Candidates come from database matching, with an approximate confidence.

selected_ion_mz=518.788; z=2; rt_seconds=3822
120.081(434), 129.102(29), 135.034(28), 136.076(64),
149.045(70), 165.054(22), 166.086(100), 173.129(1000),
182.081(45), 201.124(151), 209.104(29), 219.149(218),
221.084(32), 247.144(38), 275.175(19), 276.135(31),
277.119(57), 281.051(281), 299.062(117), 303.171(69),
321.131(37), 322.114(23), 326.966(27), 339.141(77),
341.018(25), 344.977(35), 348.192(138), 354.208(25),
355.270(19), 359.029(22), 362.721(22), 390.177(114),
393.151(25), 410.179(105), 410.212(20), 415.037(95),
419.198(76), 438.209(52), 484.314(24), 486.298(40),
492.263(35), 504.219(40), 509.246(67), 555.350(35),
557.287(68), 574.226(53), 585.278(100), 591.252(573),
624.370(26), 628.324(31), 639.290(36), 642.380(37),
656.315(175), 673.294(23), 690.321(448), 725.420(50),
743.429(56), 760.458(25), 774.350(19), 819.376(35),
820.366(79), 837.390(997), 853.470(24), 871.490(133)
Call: KLLEASTQF
Est. probability: 90%
Elemental formula: C47H77N11O15 | Calculated mass: 1035.5601 Da | Precursor neutral mass: 1035.561 Da | Order not shown by the fragments: K1-L3
Peak assignments:
F immonium	120.081
y1	166.086
y2-H2O	276.135
y2-NH3	277.119
b3	355.270
b4	484.314
b5	555.350
b6-H2O	624.370
b6	642.380
b7-H2O	725.420
b7	743.429
b8-H2O	853.470
b8	871.490
Probable co-eluting peptide: SLFVSNHAY/2 at m/z 519.26, with y1 182.081, b2 201.124, b3 348.192, y3 390.177, y4 504.219, y5 591.252, y6 690.321, y7 837.390

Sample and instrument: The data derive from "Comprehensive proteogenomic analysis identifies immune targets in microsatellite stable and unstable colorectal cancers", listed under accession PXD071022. Derived from Homo sapiens. The sample: material: primary tumor tissue (colon); clinical group: colorectal adenocarcinoma; extract: HLA class I peptides (W6/32 immunoprecipitation). Enzyme field: none; sample not digested. Spectra from Orbitrap Ascend.